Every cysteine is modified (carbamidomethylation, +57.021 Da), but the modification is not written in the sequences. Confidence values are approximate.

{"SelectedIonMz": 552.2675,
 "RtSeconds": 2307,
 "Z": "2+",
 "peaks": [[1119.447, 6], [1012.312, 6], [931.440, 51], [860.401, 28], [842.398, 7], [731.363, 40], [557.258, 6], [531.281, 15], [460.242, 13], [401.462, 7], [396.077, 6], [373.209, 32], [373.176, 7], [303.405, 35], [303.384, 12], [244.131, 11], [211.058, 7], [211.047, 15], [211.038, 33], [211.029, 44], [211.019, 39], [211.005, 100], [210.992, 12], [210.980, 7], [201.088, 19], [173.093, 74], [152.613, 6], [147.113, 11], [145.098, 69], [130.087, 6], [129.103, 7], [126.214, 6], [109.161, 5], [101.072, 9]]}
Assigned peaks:
147.113	y1 +K
373.209	y3 +PE
460.242	y4 +S
531.281	y5 +A
731.363	y7 +AE
860.401	y8 +E
931.440	y9 +A
173.093	b2 +TA
244.131	b3 +A
373.176	b4 +E
129.103	y1-H2O
130.087	y1-NH3
842.398	y8-H2O
145.098	a2
201.088	int AE
Assignment: TAAEAEASPEK
Certainty: confident
Close rivals: nothing close
Molecular formula: C45H74N12O20 | Mass error: +5.6 ppm | Matched intensity: 52% | Cleavages seen: 7 of 10 | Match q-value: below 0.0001 | Protein: Small ribosomal subunit protein bS16m (mRpS16, Q9V6Y3) | Protein positions: 114-124 | Measured neutral mass: 1102.520 Da | Order taken from the database: T1-A2, A5-E6, P9-E10

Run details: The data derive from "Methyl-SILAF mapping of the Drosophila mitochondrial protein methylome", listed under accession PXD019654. Sample origin: Drosophila melanogaster. Proteins were cut into peptides with trypsin. Tandem mass spectra were obtained by HCD.